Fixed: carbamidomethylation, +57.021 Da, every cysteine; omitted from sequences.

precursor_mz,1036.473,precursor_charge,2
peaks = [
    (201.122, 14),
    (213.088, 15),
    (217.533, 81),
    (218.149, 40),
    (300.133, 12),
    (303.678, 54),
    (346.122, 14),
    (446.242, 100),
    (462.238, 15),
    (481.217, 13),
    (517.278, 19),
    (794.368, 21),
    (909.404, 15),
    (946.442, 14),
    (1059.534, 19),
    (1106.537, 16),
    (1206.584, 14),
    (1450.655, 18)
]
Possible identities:
- IDETYDEFLENEEVQAK, probability 90%
Mods: none | Elemental formula: C90H134N20O36 | Theoretical neutral mass: 2070.9270 Da | Share of listed intensity explained: 27% | Bonds covered: 5 of 16 | Protein's organism: Streptococcus mutans | Residues whose order the peaks leave open: I1-Y5, D6-E7, E10-Q15, A16-K17
Ions assigned: 218.149 y2 +AK; 946.442 y8; 1059.534 y9 +L; 1206.584 y10 +F; 1450.655 y12 +DE; 201.122 a2; 346.122 int(DET)

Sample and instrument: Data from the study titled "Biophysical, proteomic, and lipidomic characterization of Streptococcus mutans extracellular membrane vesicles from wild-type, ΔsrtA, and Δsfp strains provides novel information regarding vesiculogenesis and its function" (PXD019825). The sample material stems from Streptococcus mutans serotype C. The sample: material: cytoplasmic membrane; medium: Terleckyj defined medium; genotype: wild type. Enzyme: trypsin. Acquisition instrument: Q Exactive HF.